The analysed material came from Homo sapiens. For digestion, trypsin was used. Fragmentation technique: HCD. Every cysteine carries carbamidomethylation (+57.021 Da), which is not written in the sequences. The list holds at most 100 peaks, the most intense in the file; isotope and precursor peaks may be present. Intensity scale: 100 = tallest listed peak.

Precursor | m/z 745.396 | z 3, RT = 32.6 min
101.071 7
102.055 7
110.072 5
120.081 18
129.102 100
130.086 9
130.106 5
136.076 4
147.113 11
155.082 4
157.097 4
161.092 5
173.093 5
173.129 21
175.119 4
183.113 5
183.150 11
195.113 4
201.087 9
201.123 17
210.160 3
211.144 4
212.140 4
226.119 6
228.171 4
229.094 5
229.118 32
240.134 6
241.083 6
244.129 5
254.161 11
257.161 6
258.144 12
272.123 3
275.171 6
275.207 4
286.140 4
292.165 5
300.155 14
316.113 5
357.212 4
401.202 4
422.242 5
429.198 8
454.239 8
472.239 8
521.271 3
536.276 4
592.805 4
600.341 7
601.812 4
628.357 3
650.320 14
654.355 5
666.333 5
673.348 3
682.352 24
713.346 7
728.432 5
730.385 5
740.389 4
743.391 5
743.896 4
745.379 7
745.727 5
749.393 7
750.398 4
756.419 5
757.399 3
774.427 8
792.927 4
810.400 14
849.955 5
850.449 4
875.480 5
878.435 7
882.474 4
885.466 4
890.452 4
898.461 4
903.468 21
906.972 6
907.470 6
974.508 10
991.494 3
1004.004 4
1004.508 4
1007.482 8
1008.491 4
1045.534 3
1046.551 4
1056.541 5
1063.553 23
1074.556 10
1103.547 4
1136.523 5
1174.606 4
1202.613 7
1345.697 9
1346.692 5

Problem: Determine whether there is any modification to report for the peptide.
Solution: No modification to report.

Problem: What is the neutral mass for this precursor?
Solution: Evaluating 3 × (m/z − 1.00728) gives 2233.166 Da.

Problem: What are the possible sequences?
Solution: KVEDKKKELEEEVNNFQK - secure

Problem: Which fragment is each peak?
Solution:
129.102 → y1-H2O
120.081 → Imm-F
650.320 → y5
258.144 → y2-NH3
147.113 → y1
130.086 → y1-NH3
1007.482 → y8
472.239 → b4
749.393 → y6
600.341 → b5
101.071 → Imm-Q
878.435 → y7
102.055 → Imm-E
906.972 → b15^2
907.470 → b15^2 iso1
257.161 → y2-H2O
275.171 → y2
728.432 → b6
849.955 → b14^2
130.106 → y1-H2O iso1
422.242 → y3
743.391 → b12^2
1136.523 → y9
1004.508 → y16^2 iso1
1008.491 → y8 iso1
792.927 → b13^2
750.398 → y6 iso1
357.212 → b3
228.171 → b2
850.449 → b14^2 iso1
898.461 → b15-NH3^2
211.144 → b2-NH3
1004.004 → y16^2
536.276 → y4
743.896 → b12^2 iso1
210.160 → b2-H2O